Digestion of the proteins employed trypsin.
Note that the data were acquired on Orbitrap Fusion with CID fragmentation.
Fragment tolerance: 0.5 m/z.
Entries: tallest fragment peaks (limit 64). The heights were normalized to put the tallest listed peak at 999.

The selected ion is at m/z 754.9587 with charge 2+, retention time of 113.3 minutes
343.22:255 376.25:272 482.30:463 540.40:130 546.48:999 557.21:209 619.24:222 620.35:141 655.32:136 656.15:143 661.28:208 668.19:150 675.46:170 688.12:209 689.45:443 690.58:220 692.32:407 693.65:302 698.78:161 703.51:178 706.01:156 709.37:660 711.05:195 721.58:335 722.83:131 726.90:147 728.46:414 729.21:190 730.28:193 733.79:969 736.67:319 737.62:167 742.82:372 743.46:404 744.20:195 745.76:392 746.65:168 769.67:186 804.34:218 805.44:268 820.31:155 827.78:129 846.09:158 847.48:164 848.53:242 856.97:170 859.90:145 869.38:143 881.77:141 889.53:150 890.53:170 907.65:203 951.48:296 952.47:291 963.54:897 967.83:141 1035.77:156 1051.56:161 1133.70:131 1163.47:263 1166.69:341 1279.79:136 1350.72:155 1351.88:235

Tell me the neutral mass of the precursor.
Neutral mass = 2 × (m/z − 1.00728) = 1507.903 Da.

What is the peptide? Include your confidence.
[TMT6plex]-IASTFVDGIK[TMT6plex]
Posterior probability: 95%
Runners-up: none in contention

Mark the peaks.
343.22 b1, 376.25 y1, 546.48 y3, 661.28 y4, 743.46 y5-NH3, 745.76 prec-H2O^2, 848.53 b6, 889.53 y6-H2O, 890.53 y6-NH3, 907.65 y6, 963.54 b7, 1133.70 b9, 1166.69 y9

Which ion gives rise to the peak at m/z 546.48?
Peak at m/z 546.48, assigned y3: the last 3 residues (GIK), charge 1+.

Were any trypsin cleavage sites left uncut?
No site was missed.